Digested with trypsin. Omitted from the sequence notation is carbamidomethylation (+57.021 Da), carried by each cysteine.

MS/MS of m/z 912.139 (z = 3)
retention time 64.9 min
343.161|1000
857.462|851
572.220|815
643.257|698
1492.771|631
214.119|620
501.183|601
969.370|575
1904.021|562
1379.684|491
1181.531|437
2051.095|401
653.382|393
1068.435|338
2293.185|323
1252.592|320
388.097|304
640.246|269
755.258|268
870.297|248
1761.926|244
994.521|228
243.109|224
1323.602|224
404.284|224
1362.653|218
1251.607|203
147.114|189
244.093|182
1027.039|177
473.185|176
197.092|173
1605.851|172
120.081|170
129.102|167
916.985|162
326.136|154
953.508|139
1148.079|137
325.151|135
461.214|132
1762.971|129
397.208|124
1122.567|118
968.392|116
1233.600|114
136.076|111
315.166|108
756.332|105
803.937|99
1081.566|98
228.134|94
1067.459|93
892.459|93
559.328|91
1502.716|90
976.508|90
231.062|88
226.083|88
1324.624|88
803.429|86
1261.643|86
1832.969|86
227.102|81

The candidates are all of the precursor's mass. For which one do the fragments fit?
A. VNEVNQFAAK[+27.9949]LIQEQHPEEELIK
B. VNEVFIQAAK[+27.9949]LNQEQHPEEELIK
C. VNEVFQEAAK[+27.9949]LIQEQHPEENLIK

A

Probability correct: 0.90
Annotation: 120.081 [imm. F], 129.102 [y_1-H2O], 147.114 [y_1], 197.092 [b_2-NH3], 214.119 [b_2], 226.083 [internal-NE-H2O], 227.102 [internal-PE], 228.134 [internal-AK[+27.9949]], 243.109 [internal-NQ], 244.093 [internal-NE], 315.166 [a_3], 325.151 [b_3-H2O], 326.136 [b_3-NH3], 343.161 [b_3], 461.214 [internal-NQFA], 803.429 [y_13^2], 803.937 [y_13^2+i], 857.462 [y_7], 916.985 [y_15^2], 976.508 [y_8-H2O], 994.521 [y_8], 1081.566 [y_18-NH3^2], 1122.567 [y_9], 1233.600 [y_10-H2O], 1251.607 [y_10], 1362.653 [y_11-NH3], 1379.684 [y_11], 1492.771 [y_12], 1605.851 [y_13], 1761.926 [y_14], 1832.969 [y_15], 1904.021 [y_16], 2051.095 [y_17], 2293.185 [y_19]